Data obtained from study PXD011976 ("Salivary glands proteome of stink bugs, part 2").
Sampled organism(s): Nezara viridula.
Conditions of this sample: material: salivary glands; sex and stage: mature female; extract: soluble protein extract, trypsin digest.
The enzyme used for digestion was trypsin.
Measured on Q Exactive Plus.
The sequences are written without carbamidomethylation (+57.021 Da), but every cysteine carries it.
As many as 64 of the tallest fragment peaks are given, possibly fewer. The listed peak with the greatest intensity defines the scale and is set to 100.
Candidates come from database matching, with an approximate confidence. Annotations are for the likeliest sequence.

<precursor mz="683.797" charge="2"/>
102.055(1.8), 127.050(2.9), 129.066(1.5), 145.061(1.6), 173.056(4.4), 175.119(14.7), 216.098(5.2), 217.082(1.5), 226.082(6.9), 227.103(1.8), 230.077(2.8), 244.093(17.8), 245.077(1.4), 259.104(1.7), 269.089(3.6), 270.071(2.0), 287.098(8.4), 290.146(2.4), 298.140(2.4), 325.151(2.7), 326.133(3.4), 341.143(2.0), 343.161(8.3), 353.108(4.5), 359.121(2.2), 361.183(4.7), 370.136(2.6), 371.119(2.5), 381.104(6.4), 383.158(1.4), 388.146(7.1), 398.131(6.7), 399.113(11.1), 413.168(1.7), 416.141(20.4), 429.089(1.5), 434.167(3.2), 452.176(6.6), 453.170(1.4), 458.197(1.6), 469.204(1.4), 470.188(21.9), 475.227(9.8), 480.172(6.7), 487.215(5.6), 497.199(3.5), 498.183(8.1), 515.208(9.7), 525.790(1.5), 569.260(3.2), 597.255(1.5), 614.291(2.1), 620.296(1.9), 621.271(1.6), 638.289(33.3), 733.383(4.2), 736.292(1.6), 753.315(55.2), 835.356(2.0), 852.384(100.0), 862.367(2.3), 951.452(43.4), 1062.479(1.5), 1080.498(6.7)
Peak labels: 102.055 immonium E, 145.061 a2, 173.056 b2, 175.119 y1, 216.098 int NE-CO, 226.082 int NE-H2O, 230.077 int DN, 244.093 int NE, 259.104 a3, 269.089 b3-H2O, 270.071 b3-NH3, 287.098 b3, 290.146 y2, 325.151 int NEV-H2O, 343.161 int NEV, 359.121 int DNE, 361.183 y3, 388.146 a4, 398.131 b4-H2O, 399.113 b4-NH3, 416.141 b4, 458.197 y4-NH3, 475.227 y4, 487.215 a5, 497.199 b5-H2O, 498.183 b5-NH3, 515.208 b5, 597.255 b6-NH3, 638.289 y5, 736.292 y6-NH3, 753.315 y6, 835.356 y7-NH3, 852.384 y7, 951.452 y8, 1062.479 y9-H2O, 1080.498 y9
Rank 1: GDNEVVDYNADR
Confidence: 0.99
Alternatives: n/a
Formula: C55H83N17O24 | Calculated monoisotopic mass: 1365.5797 Da | Backbone bonds with an ion: 10 of 11 | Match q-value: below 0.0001 | Protein match: Protein disulfide-isomerase (NEZAVI_LOCUS9495, A0A9P0HDX3) | Location: 450-461 | Organism: Nezara viridula | Precursor neutral mass: 1365.579 Da